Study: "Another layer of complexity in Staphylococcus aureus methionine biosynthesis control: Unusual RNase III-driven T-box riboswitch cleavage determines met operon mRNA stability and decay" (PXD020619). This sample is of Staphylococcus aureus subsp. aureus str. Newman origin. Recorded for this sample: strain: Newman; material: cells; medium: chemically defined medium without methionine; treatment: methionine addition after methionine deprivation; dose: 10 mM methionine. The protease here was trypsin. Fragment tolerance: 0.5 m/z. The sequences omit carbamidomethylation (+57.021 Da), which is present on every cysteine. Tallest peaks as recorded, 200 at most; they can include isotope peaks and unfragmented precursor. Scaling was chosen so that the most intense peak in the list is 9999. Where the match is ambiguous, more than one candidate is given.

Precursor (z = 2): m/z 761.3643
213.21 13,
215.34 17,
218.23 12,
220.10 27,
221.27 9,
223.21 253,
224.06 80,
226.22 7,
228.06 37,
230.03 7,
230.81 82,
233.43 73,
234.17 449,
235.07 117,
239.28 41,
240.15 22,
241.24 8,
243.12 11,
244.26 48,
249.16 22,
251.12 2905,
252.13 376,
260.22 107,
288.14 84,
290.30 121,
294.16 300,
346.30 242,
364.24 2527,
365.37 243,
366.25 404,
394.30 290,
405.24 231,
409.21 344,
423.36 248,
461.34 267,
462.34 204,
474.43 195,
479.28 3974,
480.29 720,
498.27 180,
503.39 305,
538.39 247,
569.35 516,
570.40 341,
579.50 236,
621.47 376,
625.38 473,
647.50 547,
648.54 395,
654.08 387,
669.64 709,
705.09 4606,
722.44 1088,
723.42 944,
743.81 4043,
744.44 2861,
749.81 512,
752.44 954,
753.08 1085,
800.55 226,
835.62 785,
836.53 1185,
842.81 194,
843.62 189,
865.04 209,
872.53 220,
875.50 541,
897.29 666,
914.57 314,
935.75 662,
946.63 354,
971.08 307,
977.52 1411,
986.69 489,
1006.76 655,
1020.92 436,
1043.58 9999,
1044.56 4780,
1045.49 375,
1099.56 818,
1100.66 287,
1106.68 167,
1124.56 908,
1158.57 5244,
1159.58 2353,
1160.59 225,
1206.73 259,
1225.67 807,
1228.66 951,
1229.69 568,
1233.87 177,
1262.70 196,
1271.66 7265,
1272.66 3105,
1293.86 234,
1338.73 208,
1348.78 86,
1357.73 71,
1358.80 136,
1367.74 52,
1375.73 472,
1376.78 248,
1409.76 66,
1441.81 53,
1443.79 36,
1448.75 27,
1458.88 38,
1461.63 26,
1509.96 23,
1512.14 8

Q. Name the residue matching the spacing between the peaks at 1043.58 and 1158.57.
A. The gap equals 114.99 and corresponds to aspartate (D), which has a residue mass of 115.03.

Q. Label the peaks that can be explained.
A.
223.21: a2
234.17: b2-NH3
251.12: b2
294.16: y2
346.30: b3-H2O
364.24: b3
365.37: b3 iso1
405.24: y3-H2O
423.36: y3
461.34: b4-H2O
479.28: b4
480.29: b4 iso1
538.39: y4
625.38: y5
647.50: b6
705.09: y12^2
752.44: prec-H2O^2
875.50: y7
1043.58: y9
1044.56: y9 iso1
1099.56: b10
1100.66: b10 iso1
1158.57: y10
1159.58: y10 iso1
1228.66: b11
1229.69: b11 iso1
1271.66: y11
1272.66: y11 iso1
1375.73: b12
1376.78: b12 iso1

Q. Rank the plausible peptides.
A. LHLDPASYSDEFK [very strong]

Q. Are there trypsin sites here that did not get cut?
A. None present.

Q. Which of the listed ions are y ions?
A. y2, y3, y4, y5, y7, y9, y10, y11 and y12.

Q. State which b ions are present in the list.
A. b2, b3, b4, b6, b10, b11 and b12.

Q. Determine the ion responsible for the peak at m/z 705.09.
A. The annotation at m/z 705.09 is y12^2, which stands for the last 12 residues (HLDPASYSDEFK), charge 2+.